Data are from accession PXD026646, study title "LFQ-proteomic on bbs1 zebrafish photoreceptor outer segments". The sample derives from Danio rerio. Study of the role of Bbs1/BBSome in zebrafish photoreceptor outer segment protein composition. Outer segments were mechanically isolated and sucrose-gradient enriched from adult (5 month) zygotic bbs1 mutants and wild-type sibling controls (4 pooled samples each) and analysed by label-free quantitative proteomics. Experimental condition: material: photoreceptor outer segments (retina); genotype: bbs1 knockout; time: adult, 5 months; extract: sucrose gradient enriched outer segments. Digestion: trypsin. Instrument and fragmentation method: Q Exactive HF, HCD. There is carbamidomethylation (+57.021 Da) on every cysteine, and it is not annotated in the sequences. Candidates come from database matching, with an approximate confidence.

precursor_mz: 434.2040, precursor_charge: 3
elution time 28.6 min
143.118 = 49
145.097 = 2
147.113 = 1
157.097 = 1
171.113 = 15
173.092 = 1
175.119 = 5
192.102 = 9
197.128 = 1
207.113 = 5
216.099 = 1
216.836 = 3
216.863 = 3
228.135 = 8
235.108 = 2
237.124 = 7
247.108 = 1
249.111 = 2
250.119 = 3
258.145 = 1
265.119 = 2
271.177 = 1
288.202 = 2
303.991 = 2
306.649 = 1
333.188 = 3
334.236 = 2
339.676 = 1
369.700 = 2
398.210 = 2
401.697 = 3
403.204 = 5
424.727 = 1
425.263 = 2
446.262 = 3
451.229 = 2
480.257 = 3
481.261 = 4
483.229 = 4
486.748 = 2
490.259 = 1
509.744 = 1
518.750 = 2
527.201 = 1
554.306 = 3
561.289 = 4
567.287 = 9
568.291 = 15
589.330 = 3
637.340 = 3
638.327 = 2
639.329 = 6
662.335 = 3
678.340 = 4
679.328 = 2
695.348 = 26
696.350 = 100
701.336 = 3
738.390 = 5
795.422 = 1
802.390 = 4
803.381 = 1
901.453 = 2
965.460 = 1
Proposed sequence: YTAYTM(+15.99)EHLR
Confidence: fairly high
Other contenders: none
PTMs: oxidation on M6; Elemental formula: C57H85N15O18S; Precursor error: -1.2 ppm; Share of listed intensity explained: 15%; Backbone bonds with an ion: 8 of 9; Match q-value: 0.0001; From protein: Alpha-actinin-4 isoform X2 (actn4, A0A8M9QL95); Protein's organism: Danio rerio; Neutral mass: 1299.590 Da; Residues the ladder does not order: Y1-T2
Annotated peaks:
ion	m/z
y1	175.12
y2	288.20
y3	425.26
y4	554.31
y5	701.34
y6	802.39
y6^2	401.70
y7	965.46
y7^2	483.23
y8^2	518.75
b2	265.12
y2-NH3	271.18
y5-CH4SO	637.34
y6-CH4SO	738.39
y6-CH4SO^2	369.70
y7-CH4SO	901.45
y7-CH4SO^2	451.23
y8-CH4SO^2	486.75
y8-H2O^2	509.74
b2-H2O	247.11
a2	237.12